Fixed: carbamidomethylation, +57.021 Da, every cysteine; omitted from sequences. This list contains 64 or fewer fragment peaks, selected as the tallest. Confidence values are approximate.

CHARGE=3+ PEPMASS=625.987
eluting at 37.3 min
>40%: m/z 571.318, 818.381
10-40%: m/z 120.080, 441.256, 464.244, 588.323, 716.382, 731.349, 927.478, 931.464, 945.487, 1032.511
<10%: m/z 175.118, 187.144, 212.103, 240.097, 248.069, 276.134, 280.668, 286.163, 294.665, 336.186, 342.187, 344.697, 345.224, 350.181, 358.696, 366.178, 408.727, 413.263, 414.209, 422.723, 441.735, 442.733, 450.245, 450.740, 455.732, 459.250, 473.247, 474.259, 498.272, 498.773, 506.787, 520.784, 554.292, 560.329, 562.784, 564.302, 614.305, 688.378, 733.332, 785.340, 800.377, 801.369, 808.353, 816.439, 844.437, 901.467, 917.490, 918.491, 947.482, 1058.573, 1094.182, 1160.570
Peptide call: GRQVFQQTISCPEGLR - 0.99
PTMs: only the fixed ones
Chemical formula: C79H130N26O25S
Explained intensity: 82%
Cleavages seen: 11 of 15
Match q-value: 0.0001
Taxon: Homo sapiens
Residues whose order the peaks leave open: G1-Q3, P12-E13, G14-L15
Assigned peaks: Imm-F at 120.08, y(1) at 175.12, int SC at 248.07, int FQ at 276.13, y(5)++ at 286.16, b(5)++ at 294.67, b(3) at 342.19, y(3) at 345.22, b(6)-NH3++ at 350.18, b(6)++ at 358.70, y(6)++ at 366.18, a(4) at 413.26, b(7)-NH3++ at 414.21, b(7)++ at 422.72, b(4) at 441.26, b(8)-H2O++ at 464.24, b(8)++ at 473.25, b(9)-H2O++ at 520.78, y(5)-NH3 at 554.29, a(5) at 560.33, b(10)-H2O++ at 564.30, y(5) at 571.32, b(5) at 588.32, b(6) at 716.38, y(6) at 731.35, y(7)-H2O at 800.38, y(7) at 818.38, b(7) at 844.44, a(8) at 917.49, b(8)-H2O at 927.48, y(8) at 931.46, b(8) at 945.49, y(9) at 1032.51, b(9) at 1058.57, y(10) at 1160.57

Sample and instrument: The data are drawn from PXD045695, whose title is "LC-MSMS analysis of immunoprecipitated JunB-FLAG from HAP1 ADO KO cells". The sample was taken from Homo sapiens. Digestion: trypsin. Note that the data were acquired on Orbitrap Eclipse with HCD fragmentation.